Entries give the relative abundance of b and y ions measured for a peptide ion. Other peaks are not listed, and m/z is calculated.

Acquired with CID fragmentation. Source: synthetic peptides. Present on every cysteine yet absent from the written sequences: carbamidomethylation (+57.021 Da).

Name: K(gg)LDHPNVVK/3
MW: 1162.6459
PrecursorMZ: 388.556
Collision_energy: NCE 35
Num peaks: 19
147.113 7 y(1)
246.181 2 y(2)
278.676 100 y(5)^2+
304.661 16 b(4)^2+
345.250 34 y(3)
347.206 10 y(6)^2+
353.188 6 b(5)^2+
356.229 5 b(2)
404.719 13 y(7)^2+
410.209 4 b(6)^2+
459.293 16 y(4)
461.261 9 y(8)^2+
471.256 4 b(3)
509.277 18 b(8)^2+
556.345 18 y(5)
608.315 21 b(4)
693.404 3 y(6)
808.431 1 y(7)
921.515 1 y(8)

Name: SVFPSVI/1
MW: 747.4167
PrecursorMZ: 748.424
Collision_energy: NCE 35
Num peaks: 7
231.170 1 y(2)
334.176 1 b(3)
415.255 66 y(4)
431.229 3 b(4)
518.261 2 b(5)
562.324 42 y(5)
617.329 100 b(6)

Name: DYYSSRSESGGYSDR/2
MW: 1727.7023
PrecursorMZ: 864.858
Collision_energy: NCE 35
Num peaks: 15
597.263 1 y(5)
644.282 1 y(12)^2+
654.284 2 y(6)
725.813 2 y(13)^2+
741.316 11 y(7)
772.326 2 b(6)
807.345 100 y(14)^2+
957.391 7 y(9)
988.401 7 b(8)
1075.433 1 b(9)
1132.454 1 b(10)
1189.476 1 b(11)
1352.539 2 b(12)
1439.571 5 b(13)
1554.598 15 b(14)

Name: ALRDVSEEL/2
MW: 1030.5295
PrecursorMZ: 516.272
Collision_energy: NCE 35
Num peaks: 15
185.128 1 b(2)
261.145 12 y(2)
341.230 7 b(3)
386.203 7 b(7)^2+
390.187 5 y(3)
450.725 100 b(8)^2+
456.257 3 b(4)
477.219 16 y(4)
480.753 6 y(8)^2+
555.325 24 b(5)
642.357 12 b(6)
691.314 4 y(6)
771.400 47 b(7)
847.416 5 y(7)
900.442 44 b(8)

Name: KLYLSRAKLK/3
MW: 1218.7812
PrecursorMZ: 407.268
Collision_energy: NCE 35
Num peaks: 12
130.602 4 y(2)^2+
147.113 2 y(1)
242.186 11 b(2)
260.197 2 y(2)
388.292 4 y(3)
408.277 4 y(7)^2+
416.756 2 b(7)^2+
459.329 4 y(4)
489.808 100 y(8)^2+
546.350 83 y(9)^2+
815.546 4 y(7)
832.504 20 b(7)

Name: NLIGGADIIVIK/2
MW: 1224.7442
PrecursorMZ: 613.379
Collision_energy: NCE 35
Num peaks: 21
228.134 15 b(2)
260.197 3 y(2)
341.218 42 b(3)
359.265 4 y(3)
398.240 6 b(4)
455.261 2 b(5)
472.349 4 y(4)
499.816 15 y(10)^2+
526.298 3 b(6)
556.358 2 y(11)^2+
585.433 8 y(5)
641.325 1 b(7)
700.460 4 y(6)
754.409 2 b(8)
771.497 3 y(7)
828.519 15 y(8)
867.493 5 b(9)
885.540 100 y(9)
966.562 5 b(10)
998.624 54 y(10)
1079.646 6 b(11)

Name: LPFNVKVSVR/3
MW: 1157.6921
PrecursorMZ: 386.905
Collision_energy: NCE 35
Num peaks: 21
175.119 12 y(1)
181.113 3 y(3)^2+
211.144 11 b(2)
230.648 5 y(4)^2+
274.187 16 y(2)
294.695 2 y(5)^2+
344.229 9 y(6)^2+
350.213 65 b(6)^2+
358.213 15 b(3)
361.219 92 y(3)
399.747 15 b(7)^2+
401.251 6 y(7)^2+
443.263 10 b(8)^2+
460.288 48 y(4)
472.255 2 b(4)
474.785 48 y(8)^2+
492.797 2 b(9)^2+
523.311 100 y(9)^2+
571.324 2 b(5)
588.383 2 y(5)
699.419 7 b(6)

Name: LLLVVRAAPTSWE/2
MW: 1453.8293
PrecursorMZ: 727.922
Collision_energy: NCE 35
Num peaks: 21
334.140 3 y(2)
340.259 2 b(3)
421.172 2 y(3)
439.328 2 b(4)
538.396 2 b(5)
614.838 4 y(11)^2+
619.272 81 y(5)
654.395 7 b(12)^2+
671.380 3 y(12)^2+
690.309 8 y(6)
694.497 5 b(6)
761.346 3 y(7)
765.535 8 b(7)
836.572 100 b(8)
917.448 5 y(8)
933.624 2 b(9)
1016.516 6 y(9)
1034.672 5 b(10)
1115.584 3 y(10)
1121.704 9 b(11)
1228.668 2 y(11)